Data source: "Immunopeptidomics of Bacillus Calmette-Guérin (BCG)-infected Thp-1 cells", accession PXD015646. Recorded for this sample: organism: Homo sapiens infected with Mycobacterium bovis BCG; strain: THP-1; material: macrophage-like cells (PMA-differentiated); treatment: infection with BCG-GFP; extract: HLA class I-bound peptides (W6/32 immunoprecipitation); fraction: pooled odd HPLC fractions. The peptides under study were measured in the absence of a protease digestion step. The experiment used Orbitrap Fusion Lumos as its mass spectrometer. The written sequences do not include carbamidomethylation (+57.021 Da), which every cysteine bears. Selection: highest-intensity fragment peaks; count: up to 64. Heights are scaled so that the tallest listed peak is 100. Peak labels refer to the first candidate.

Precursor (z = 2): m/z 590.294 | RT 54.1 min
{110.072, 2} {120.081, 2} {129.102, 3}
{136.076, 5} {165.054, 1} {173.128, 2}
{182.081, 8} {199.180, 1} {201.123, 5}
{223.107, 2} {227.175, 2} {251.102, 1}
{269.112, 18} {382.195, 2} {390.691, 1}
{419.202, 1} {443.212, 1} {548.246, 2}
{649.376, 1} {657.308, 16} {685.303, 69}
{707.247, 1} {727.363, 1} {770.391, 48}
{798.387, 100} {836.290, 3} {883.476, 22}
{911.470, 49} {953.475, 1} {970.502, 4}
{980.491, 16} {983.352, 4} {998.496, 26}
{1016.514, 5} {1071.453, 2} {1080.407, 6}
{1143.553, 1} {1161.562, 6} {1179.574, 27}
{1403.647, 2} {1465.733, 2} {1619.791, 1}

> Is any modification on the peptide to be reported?
No modification to report.

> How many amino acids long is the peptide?
9 residues in total.

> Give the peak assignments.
{"182.081": "y_1 +Y", "269.112": "y_2 +S", "382.195": "y_3 +L", "419.202": "b_3 +FDR", "548.246": "b_4 +E", "685.303": "b_5 +H", "798.387": "b_6 +L", "911.470": "b_7 +L", "998.496": "b_8 +S", "251.102": "y_2-H2O", "390.691": "b_6-H2O^2+", "980.491": "b_8-H2O", "657.308": "a_5", "770.391": "a_6", "883.476": "a_7", "970.502": "a_8", "1179.574": "p", "173.128": "int(LS-CO)", "199.180": "int(LL-CO)", "201.123": "int(LS)", "227.175": "int(LL)", "110.072": "imm H", "120.081": "imm F", "136.076": "imm Y"}

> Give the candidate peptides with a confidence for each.
FDREHLLSY (99%)

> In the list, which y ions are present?
y1, y2 and y3.

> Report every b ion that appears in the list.
b3, b4, b5, b6, b7 and b8.

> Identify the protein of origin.
Tropomodulin-3 (TMOD3, Q9NYL9, Homo sapiens), residues 64 to 72.

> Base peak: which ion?
mz=798.387; ion=b_6; description=the first 6 residues (FDREHL), charge 1+